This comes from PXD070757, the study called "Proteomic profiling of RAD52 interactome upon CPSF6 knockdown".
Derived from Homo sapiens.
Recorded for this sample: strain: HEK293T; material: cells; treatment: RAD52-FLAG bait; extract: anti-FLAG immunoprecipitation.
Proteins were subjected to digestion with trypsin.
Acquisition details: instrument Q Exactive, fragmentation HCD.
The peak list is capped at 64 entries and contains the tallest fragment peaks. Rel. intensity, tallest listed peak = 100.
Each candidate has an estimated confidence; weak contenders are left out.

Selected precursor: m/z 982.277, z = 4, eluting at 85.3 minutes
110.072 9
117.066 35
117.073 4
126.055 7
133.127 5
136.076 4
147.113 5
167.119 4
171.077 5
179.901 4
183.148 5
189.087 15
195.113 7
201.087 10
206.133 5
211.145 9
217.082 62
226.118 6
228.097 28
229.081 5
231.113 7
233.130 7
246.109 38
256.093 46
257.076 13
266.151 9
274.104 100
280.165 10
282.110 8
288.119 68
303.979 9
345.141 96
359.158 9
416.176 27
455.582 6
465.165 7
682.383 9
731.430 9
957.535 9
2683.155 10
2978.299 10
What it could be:
#1 (+57.02)-SEAAPPAPPVTHSTPVTVSEPLLEKDFLAGVTQELIK, probability 40%
#2 another sequence or form, probability 60%
Neutral mass: 3925.079 Da
Ion assignments: H immonium = 110.072; a1 = 117.066; y1 = 147.113; int. PP-CO = 167.119; int. ST-H2O = 171.077; int. PL-CO = 183.148; int. ST = 189.087; int. PP = 195.113; int. EA = 201.087; int. PL = 211.145; int. SE = 217.082; a2 = 246.109; b2-H2O = 256.093; int. APP = 266.151; b2 = 274.104; b3 = 345.141; int. TQE = 359.158; b4 = 416.176; y6 = 731.430